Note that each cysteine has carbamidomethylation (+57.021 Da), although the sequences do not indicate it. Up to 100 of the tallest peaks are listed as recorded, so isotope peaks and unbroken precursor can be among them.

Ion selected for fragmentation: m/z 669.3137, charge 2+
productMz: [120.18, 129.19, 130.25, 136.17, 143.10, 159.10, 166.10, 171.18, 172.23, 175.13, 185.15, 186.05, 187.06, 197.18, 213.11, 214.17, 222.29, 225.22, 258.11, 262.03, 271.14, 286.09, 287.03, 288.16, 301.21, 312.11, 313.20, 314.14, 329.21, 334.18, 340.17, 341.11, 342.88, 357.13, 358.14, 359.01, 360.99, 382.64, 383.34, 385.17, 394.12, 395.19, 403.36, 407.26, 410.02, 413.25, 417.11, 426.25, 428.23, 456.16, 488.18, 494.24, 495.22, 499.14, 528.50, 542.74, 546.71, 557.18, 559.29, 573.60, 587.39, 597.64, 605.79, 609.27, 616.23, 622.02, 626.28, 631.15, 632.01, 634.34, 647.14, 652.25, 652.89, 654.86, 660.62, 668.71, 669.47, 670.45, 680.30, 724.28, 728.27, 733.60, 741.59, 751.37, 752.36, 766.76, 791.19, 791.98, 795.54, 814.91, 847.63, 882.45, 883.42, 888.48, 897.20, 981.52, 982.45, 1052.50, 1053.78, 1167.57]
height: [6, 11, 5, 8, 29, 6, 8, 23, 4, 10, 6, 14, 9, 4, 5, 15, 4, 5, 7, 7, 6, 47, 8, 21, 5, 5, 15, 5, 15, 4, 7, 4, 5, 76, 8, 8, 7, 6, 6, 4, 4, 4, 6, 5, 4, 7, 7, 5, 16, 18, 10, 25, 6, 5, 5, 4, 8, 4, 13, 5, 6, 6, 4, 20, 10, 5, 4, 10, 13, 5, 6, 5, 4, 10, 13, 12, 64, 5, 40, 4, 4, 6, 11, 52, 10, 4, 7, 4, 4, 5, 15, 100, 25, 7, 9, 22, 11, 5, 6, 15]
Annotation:
175.13 → y1
407.26 → y3
494.24 → y4
609.27 → y5
680.30 → y6
751.37 → y7
882.45 → y8
981.52 → y9
1052.50 → y10
1167.57 → y11
171.18 → b2
286.09 → b3
357.13 → b4
456.16 → b5
587.39 → b6
288.16 → y2-H2O
143.10 → a2
258.11 → a3
329.21 → a4
428.23 → a5
559.29 → a6
660.62 → p-H2O(2+)
358.14 → b4 M+1
495.22 → y4 M+1
752.36 → y7 M+1
883.42 → y8 M+1
982.45 → y9 M+1
Suggested sequence: AVDAVMAADSTMR
Probability correct: 99%
Formula: C53H92N16O20S2
Calculated mass: 1336.6115 Da
Explained intensity: 54%
Backbone bonds with an ion: 10 of 12
From protein: Uncharacterized protein (KEC54_04740, A0AAX3WJX5)
Residues: 47-59
Order not fixed by the main ion series: A1-V2, T11-M12

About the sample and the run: The sample analysed here came from Methylorubrum extorquens PA1. Sample details: strain: PA1; material: bacterial cells. Proteins were subjected to digestion with trypsin. Data were collected with HCD fragmentation on Orbitrap Fusion. MS2 resolution: low (0.5 m/z tolerance).